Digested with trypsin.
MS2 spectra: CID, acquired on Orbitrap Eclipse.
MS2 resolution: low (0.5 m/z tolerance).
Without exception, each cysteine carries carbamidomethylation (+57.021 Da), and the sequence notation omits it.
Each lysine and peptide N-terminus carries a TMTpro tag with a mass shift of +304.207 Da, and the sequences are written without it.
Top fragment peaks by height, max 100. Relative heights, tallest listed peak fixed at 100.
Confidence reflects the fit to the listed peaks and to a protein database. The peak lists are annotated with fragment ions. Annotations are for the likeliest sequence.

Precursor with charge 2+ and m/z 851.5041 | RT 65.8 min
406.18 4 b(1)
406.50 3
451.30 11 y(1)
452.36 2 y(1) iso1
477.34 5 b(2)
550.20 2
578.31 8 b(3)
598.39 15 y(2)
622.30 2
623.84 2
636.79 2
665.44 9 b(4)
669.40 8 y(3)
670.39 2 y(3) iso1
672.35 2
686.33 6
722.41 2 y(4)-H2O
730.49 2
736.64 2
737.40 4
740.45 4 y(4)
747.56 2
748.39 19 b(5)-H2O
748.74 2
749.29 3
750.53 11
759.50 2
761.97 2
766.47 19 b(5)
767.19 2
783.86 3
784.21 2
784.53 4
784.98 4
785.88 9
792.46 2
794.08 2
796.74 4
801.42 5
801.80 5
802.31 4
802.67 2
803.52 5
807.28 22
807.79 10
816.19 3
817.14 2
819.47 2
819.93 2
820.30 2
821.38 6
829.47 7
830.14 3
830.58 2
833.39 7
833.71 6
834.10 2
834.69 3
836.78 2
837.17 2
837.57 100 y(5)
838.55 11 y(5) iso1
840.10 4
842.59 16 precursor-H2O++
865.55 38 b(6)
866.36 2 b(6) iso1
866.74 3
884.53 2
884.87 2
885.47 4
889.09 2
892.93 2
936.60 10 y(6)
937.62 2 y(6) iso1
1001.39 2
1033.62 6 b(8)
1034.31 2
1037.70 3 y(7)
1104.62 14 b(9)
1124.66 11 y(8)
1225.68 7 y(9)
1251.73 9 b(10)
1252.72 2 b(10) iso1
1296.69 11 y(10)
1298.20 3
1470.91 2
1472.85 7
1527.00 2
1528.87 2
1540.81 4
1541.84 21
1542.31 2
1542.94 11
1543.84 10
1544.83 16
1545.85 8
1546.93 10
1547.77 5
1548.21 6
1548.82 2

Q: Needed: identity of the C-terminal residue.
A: Lysine (K).

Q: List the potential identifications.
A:
- TATSTVPAAFK, probability 99%

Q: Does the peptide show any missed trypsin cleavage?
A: None present.

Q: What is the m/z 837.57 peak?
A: The peak at m/z 837.57 is assigned to y(5), which represents the last 5 residues (PAAFK), charge 1+.

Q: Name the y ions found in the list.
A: y1, y2, y3, y4, y5, y6, y7, y8, y9 and y10.